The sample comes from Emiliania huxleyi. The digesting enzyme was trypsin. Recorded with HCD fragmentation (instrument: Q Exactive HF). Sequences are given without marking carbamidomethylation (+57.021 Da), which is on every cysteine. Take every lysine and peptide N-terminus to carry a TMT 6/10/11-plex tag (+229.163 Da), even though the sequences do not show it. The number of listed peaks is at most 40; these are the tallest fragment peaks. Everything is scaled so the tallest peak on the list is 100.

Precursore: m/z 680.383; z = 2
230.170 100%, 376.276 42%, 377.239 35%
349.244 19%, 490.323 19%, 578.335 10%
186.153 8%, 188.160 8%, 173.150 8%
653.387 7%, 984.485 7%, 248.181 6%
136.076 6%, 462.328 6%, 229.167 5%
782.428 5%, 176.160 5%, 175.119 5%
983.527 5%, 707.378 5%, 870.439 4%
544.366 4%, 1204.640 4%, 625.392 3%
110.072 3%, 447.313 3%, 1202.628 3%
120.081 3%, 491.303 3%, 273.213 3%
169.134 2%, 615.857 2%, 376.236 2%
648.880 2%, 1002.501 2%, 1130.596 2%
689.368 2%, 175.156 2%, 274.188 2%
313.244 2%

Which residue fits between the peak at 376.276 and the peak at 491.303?
The residue matching the gap of 115.027 is aspartate (D), residue mass 115.027.

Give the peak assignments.
376.276 [y1] | 491.303 [y2] | 578.335 [y3] | 707.378 [y4] | 870.439 [y5] | 983.527 [y6] | 377.239 [b1] | 490.323 [b2] | 653.387 [b3] | 782.428 [b4] | 984.485 [b6] | 689.368 [y4-H2O] | 349.244 [a1] | 462.328 [a2] | 625.392 [a3] | 120.081 [immonium F] | 136.076 [immonium Y] | 230.170 [intact tag]

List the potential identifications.
FLYESDK
Confidence: 0.99

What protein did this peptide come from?
glutamate synthase (ferredoxin) (EMIHUDRAFT_225692, R1DNU5), residues 481 to 487.

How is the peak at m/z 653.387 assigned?
Ion b3 is the peak at m/z 653.387: the first 3 residues (FLY), charge 1+.

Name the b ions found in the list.
b1, b2, b3, b4 and b6.

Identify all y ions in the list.
y1, y2, y3, y4, y5 and y6.